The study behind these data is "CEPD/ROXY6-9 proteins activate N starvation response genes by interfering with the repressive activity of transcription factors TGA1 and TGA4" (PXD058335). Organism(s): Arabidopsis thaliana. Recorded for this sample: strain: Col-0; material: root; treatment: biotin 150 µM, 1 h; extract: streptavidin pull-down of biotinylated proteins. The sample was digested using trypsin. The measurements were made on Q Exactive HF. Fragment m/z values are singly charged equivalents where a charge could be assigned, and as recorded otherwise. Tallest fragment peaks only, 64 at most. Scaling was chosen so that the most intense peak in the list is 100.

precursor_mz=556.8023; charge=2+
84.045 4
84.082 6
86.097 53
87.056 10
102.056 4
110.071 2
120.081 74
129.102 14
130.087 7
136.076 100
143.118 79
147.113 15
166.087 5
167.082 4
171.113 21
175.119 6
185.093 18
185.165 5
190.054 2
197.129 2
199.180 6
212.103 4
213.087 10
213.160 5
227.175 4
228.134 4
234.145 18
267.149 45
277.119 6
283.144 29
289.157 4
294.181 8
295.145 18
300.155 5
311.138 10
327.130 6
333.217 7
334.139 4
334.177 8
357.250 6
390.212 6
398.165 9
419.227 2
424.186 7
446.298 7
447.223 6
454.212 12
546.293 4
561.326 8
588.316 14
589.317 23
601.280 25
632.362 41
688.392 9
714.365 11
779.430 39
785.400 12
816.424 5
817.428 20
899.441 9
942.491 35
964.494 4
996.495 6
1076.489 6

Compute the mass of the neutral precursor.
The expression (m/z − 1.00728) × 2 evaluates to 1111.590 Da.

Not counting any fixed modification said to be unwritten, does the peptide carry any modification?
No, there is none to report.

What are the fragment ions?
mz,ion
147.113,y(1)+ +K
234.145,y(2)+ +S
333.217,y(3)+ +V
446.298,y(4)+ +L
561.326,y(5)+ +D
632.362,y(6)+ +A
779.430,y(7)+ +F
942.491,y(8)+ +Y
171.113,b(2)+ +GI
334.177,b(3)+ +Y
129.102,y(1)-H2O+
130.087,y(1)-NH3+
143.118,a(2)+
185.165,int. LV-CO
213.160,int. LV
283.144,int. YF-CO
300.155,int. ADL
311.138,int. YF
334.139,int. FAD
447.223,int. FADL
84.082,Imm-K-NH3
86.097,Imm-L/I
120.081,Imm-F
136.076,Imm-Y

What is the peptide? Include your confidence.
GIYFADLVSK
Est. probability: 99%